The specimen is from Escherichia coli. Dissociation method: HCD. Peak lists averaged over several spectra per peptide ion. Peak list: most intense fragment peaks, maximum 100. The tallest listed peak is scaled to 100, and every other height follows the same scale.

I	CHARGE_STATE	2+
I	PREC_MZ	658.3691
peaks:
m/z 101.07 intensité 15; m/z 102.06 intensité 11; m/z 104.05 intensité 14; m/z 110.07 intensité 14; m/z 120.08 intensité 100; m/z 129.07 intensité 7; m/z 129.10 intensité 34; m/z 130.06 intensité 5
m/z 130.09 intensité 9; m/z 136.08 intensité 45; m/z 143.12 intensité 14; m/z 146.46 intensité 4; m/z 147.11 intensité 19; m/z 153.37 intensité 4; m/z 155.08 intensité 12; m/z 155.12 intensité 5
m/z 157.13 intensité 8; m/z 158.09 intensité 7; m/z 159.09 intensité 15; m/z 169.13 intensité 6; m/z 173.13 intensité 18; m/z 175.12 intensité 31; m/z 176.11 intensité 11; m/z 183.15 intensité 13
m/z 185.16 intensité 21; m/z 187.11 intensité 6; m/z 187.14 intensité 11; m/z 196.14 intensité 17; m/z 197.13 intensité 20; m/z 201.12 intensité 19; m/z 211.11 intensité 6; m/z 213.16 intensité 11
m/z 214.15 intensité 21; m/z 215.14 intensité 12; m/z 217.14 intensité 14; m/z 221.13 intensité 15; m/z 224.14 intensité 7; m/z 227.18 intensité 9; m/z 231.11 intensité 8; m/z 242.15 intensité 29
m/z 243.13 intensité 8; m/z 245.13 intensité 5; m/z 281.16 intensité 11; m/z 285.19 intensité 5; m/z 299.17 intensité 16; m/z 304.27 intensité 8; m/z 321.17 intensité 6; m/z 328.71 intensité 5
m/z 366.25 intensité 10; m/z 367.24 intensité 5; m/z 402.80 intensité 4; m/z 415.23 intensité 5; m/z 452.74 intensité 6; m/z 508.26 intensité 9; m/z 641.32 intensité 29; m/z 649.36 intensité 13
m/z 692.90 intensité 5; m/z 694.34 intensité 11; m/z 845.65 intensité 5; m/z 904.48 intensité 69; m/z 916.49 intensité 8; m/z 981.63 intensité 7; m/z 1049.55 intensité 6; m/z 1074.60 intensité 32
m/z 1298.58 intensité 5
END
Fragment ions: 175.12 (y1), 508.26 (y3), 694.34 (y4), 904.48 (y6), 452.74 (y6++), 1074.60 (y8), 242.15 (b2), 299.17 (b3), 158.09 (y1-NH3), 224.14 (b2-H2O), 281.16 (b3-H2O), 101.07 (a1), 214.15 (a2), 649.36 (parent-H2O++), 120.08 (imm F), 159.09 (imm W)
Likeliest peptide: QLGLPLWFWR
Estimated confidence: near certain, 99%
PTMs: none; Theoretical neutral mass: 1314.7237 Da; Intensity explained: 42%; Backbone bonds with an ion: 6 of 9; Species: Escherichia coli